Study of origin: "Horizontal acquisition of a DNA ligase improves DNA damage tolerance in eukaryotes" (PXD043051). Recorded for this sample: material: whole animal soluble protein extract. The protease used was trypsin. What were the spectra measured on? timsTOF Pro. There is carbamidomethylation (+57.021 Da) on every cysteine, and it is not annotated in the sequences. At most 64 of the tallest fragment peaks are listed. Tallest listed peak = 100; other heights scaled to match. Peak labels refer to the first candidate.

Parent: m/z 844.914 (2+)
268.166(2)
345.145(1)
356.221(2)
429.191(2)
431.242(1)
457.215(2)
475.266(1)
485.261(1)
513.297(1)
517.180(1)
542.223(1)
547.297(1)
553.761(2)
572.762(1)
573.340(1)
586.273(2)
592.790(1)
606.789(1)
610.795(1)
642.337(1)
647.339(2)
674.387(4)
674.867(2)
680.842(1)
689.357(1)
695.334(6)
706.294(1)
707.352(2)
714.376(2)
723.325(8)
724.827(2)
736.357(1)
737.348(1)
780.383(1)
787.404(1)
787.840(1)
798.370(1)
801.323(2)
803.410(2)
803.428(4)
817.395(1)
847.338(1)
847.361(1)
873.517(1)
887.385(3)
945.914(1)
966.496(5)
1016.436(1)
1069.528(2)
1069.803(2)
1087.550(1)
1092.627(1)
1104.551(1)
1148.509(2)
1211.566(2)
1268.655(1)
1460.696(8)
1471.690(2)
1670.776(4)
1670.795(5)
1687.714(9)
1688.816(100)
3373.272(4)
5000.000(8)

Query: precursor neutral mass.
Computed: 1687.813 Da. Method: (m/z − 1.00728) × 2.

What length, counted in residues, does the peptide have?
Its length is 14 residues.

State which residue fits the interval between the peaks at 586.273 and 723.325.
The residue mass of histidine (H) is 137.059, which matches the gap of 137.052.

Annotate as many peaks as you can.
573.340 y5, 674.387 y6, 803.428 y7, 966.496 y8, 1460.696 y12, 787.404 y13^2, 586.273 b5, 723.325 b6, 1471.690 b12, 1211.566 b10-H2O, 1688.816 prec

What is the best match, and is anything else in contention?
DILDEHYETLNQAK (confidence 99%)

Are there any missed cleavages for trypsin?
None.

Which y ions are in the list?
y5, y6, y7, y8, y12 and y13.

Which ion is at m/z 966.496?
m/z 966.496 = y8; the last 8 residues (YETLNQAK), charge 1+.